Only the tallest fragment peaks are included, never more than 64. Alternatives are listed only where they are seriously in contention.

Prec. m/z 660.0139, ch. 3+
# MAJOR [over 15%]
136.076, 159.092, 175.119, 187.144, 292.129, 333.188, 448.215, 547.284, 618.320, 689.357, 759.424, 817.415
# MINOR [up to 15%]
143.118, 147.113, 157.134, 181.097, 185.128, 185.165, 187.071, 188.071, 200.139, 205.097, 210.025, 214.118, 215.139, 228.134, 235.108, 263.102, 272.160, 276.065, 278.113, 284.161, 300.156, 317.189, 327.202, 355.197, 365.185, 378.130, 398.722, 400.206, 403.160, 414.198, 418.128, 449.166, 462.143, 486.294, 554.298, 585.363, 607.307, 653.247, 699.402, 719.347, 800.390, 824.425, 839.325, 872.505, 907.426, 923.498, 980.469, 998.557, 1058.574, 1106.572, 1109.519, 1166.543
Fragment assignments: [(175.12, "y1"), (333.19, "y3"), (448.22, "y4"), (547.28, "y5"), (618.32, "y6"), (689.36, "y7"), (817.42, "y8"), (1109.52, "y10"), (1166.54, "y11"), (185.13, "b2"), (272.16, "b3"), (486.29, "b5"), (585.36, "b6"), (699.40, "b7"), (998.56, "b10"), (800.39, "y8-17"), (400.21, "y8-18^2"), (355.20, "b4-18"), (157.13, "a2"), (187.07, "int. GE"), (187.14, "int. TL-28"), (200.14, "int. NL-28"), (214.12, "int. VN"), (215.14, "int. TL"), (228.13, "int. NL"), (292.13, "int. YQ"), (300.16, "int. LGE"), (327.20, "int. LVN"), (414.20, "int. NLGE"), (136.08, "Y immonium")]
Putative peptide: LASTLVNLGEYQAAVDSAR
Est. probability: 0.99
Mods: none | Monoisotopic mass: 1977.0167 Da | Mass error: +1.6 ppm | Intensity explained: 65% | Protein's organism: Porites lobata | Order not fixed by the main ion series: L1-A2, T4-L5, S17-A18

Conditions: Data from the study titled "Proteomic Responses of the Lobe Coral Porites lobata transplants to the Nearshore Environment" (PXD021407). The sample analysed here came from Porites lobata. Recorded for this sample: material: coral fragment; extract: host S9 post-mitochondrial protein fraction, tryptic digest. Proteins were cut into peptides with trypsin. Acquisition: HCD on Q Exactive.